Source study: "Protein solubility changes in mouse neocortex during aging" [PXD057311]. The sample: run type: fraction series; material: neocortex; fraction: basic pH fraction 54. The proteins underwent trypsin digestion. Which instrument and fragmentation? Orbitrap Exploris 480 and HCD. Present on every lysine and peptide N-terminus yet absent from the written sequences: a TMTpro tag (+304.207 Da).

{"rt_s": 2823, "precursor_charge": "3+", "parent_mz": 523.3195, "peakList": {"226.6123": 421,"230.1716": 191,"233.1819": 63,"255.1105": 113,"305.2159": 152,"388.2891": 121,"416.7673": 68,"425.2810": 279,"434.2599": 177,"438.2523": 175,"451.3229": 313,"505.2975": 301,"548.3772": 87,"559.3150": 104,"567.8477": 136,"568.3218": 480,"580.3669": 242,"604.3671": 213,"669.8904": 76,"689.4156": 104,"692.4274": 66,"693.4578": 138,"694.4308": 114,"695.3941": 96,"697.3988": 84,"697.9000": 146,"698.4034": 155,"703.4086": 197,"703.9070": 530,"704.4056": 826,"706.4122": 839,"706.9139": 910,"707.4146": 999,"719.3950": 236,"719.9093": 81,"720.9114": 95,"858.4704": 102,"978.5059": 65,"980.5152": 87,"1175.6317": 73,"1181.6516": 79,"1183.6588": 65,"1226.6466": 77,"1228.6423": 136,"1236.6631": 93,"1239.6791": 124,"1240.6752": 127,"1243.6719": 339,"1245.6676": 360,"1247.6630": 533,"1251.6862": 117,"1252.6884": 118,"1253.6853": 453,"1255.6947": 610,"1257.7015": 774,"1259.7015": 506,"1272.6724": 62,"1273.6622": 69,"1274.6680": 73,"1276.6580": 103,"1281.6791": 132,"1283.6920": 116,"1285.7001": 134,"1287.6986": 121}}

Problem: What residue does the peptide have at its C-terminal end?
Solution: The residue is lysine (K).

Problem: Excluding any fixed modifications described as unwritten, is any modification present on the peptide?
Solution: No, none.

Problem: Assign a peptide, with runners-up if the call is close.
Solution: EAVDRLEK (prob. 0.99)

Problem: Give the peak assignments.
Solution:
451.3229,y1
580.3669,y2
693.4578,y3
425.2810,y4++
567.8477,y7++
434.2599,b1
505.2975,b2
604.3671,b3
719.3950,b4
438.2523,b5++
559.3150,b7++
416.7673,y4-NH3++
858.4704,b5-NH3
305.2159,tag ion

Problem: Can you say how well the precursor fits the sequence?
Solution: Theoretical m/z 523.3148; mass error +8.9 ppm.

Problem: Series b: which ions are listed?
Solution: b1, b2, b3, b4, b5 and b7.

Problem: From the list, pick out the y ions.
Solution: y1, y2, y3, y4 and y7.

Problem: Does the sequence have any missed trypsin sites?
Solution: 1 found, after R5.